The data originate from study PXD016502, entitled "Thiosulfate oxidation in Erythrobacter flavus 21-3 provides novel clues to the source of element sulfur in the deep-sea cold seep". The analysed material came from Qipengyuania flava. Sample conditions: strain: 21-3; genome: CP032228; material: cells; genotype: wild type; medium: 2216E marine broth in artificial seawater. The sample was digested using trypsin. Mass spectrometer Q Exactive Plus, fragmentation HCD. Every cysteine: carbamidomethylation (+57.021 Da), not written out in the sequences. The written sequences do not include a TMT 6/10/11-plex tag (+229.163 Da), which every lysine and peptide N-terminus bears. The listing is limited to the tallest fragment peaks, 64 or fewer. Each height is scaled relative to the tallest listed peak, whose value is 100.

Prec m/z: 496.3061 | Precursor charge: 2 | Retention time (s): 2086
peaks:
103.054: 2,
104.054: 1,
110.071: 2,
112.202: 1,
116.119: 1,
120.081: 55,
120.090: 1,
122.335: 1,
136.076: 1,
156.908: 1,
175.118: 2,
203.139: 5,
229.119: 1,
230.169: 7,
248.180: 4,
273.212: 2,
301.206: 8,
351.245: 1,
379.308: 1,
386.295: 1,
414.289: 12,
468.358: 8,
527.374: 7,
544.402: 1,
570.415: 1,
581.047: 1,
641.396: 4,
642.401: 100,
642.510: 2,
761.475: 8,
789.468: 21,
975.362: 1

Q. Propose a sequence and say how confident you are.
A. ALLDFLA [95%]

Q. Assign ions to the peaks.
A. imm F = 120.081, y2 = 203.139, internal LD = 229.119, whole tag = 230.169, a1 = 273.212, b1 = 301.206, a2 = 386.295, b2 = 414.289, b3 = 527.374, b4 = 642.401, a5 = 761.475, b5 = 789.468